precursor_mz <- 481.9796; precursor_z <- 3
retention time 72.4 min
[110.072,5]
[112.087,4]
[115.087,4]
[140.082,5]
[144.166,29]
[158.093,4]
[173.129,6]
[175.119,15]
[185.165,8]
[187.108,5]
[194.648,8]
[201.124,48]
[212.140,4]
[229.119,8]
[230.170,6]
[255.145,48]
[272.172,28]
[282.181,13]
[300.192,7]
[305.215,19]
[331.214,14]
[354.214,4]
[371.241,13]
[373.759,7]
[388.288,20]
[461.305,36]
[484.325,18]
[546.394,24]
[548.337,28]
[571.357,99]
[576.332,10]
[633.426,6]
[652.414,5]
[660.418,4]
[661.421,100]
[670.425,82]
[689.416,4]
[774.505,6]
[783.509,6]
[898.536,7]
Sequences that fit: {"LK[TMTpro]DIVSLVPR": 0.99}
Modified residues: a TMTpro tag on K2 | Molecular formula: C60[13C]7H119N15[15N]2O17 | Calculated mass: 1442.9145 Da | Cleavages seen: 8 of 9 | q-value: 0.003
Fragment assignments:
imm R-NH3: 112.087
y1-NH3: 158.093
internal SL-CO: 173.129
y1: 175.119
internal VS: 187.108
internal SL: 201.124
internal DI: 229.119
y2-NH3: 255.145
y2: 272.172
internal IVS-H2O: 282.181
internal IVS: 300.192
tag ion: 305.215
b3²⁺: 331.214
y3-NH3: 354.214
y3: 371.241
y4: 484.325
b2: 546.394
internal K[TMTpro]D: 548.337
y5: 571.357
a3: 633.426
y6-H2O: 652.414
b3: 661.421
y6: 670.425
b4: 774.505
y7: 783.509
y8: 898.536

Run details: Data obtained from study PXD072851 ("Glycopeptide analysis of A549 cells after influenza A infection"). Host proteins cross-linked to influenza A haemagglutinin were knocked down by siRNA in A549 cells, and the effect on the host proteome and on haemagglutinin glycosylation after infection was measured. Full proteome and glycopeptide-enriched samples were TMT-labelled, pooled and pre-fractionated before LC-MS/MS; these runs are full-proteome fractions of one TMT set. The sample: organism: Homo sapiens; influenza A virus; strain: A549; material: cells; fraction: F14. Proteolysis was carried out with trypsin. Fragmented by HCD.